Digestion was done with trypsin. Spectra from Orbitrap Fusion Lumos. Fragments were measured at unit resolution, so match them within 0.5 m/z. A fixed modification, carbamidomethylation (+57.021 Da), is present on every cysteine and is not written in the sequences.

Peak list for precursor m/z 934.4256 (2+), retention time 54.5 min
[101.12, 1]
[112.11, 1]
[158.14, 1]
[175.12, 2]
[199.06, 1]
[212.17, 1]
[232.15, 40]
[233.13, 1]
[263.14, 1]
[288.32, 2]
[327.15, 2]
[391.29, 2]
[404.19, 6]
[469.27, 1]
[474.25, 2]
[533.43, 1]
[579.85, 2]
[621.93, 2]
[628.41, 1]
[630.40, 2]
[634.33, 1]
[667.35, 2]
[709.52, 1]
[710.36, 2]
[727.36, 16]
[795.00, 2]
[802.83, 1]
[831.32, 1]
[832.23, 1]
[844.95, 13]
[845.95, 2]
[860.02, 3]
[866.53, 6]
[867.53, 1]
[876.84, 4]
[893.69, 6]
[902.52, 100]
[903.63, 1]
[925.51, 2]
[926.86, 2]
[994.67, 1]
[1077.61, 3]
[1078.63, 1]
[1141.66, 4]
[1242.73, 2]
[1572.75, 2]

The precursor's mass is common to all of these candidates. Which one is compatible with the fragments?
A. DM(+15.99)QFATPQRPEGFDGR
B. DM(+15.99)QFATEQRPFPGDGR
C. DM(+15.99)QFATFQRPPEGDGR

C
b and y ion matches: 8 for A, 9 for B and 12 for C.

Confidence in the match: secure
Assigned peaks: y(1) 175.12 | y(2) 232.15 | y(4) 404.19 | y(7) 727.36 | y(15)(2+) 876.84 | b(2) 263.14 | b(3) 391.29 | y(8)-NH3 866.53 | y(8)-NH3 13C 867.53